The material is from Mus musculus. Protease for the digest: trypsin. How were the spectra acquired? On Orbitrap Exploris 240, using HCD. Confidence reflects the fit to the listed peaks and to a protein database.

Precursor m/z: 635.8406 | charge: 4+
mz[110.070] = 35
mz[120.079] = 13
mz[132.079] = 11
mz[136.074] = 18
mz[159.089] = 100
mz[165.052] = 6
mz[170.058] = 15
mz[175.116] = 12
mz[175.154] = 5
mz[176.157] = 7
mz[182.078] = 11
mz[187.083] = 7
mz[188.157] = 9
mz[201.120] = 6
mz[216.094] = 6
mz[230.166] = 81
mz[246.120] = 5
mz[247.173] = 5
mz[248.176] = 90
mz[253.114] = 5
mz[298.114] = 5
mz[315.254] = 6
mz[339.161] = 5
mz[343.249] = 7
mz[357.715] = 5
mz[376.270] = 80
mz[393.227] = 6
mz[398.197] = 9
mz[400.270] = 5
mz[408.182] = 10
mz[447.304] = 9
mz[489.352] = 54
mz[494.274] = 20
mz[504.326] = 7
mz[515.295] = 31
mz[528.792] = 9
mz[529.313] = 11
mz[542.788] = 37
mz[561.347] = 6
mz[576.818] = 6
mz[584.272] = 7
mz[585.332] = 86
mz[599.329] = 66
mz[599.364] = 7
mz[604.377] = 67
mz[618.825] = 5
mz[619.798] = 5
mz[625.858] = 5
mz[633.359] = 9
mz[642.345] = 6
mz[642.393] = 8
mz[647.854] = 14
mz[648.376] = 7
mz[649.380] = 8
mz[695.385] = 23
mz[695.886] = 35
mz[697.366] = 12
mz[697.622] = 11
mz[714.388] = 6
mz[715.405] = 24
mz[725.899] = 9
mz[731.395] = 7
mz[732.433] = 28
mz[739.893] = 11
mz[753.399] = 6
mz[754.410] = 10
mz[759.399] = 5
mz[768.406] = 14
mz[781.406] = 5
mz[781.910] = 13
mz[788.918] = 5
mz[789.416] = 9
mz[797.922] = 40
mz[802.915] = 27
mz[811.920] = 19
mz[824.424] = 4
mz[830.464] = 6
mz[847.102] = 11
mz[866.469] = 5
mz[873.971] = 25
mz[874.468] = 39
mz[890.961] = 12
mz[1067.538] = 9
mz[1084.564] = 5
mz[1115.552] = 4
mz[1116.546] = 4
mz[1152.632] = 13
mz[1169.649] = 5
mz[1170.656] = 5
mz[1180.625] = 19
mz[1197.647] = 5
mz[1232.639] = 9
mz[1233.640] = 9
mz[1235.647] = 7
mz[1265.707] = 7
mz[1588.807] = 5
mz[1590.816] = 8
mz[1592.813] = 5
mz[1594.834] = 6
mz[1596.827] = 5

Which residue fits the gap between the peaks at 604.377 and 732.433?
A gap of 128.056 fits glutamine (Q), residue mass 128.059.

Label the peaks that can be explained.
y1+ +K[TMT6plex] at 376.27; y2+ +L at 489.35; y3+ +D at 604.38; y4+ +Q at 732.43; b10+ at 1084.56; b10++ at 542.79; b11+ +L at 1197.65; b11++ at 599.33; b12++ +P at 647.85; b14++ +PS at 739.89; b15++ +G at 768.41; b16++ +S at 811.92; y4-NH3+ at 715.41; y4-H2O++ at 357.72; y6-H2O++ at 494.27; b7-NH3+ at 824.42; b10-NH3+ at 1067.54; b11-NH3+ at 1180.63; b15-H2O++ at 759.40; b16-H2O++ at 802.92; a11+ at 1169.65; int PPSG at 339.16; Imm-W at 159.09; intact tag at 230.17; a11+ M+1 at 1170.66

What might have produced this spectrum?
RSENRVVVSGLPPSGSWQDLK[TMT6plex] 99%

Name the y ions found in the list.
y1, y2, y3 and y4.

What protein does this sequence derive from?
Serine/arginine-rich splicing factor 1 (Srsf1, Q6PDM2), residues 118 to 138.

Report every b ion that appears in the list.
b10, b11, b12, b14, b15 and b16.

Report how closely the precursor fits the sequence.
Calculated m/z 635.8500 implies an error of -14.8 ppm.